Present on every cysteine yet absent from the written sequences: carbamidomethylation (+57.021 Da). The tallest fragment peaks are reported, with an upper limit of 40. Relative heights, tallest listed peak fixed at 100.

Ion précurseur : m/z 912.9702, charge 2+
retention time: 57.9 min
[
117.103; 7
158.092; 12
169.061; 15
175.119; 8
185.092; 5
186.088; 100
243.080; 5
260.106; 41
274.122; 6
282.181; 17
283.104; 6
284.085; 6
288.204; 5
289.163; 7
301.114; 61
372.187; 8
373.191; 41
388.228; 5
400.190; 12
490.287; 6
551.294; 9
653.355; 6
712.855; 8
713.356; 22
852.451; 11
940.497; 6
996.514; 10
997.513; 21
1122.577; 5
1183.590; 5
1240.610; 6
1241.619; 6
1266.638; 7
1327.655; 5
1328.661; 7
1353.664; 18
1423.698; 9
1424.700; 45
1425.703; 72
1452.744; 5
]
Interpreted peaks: 490.29 y4; 653.36 y5; 852.45 y7; 1122.58 y10; 1266.64 y12; 1353.66 y13; 1452.74 y14; 260.11 b2; 373.19 b3
Shortlist:
  VCLVSGSGNVAQYTIEK (fairly high, 90%)
Modified residues: only the fixed ones | Mass error: +9.4 ppm | Share of listed intensity explained: 21% | Cleavages seen: 8 of 16 | Observed mass: 1823.926 Da | Order taken from the database: V1-C2, G6-S7, G8-V10, A11-Q12, T14-K17

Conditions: The digestion used trypsin. Fragmentation was carried out by HCD.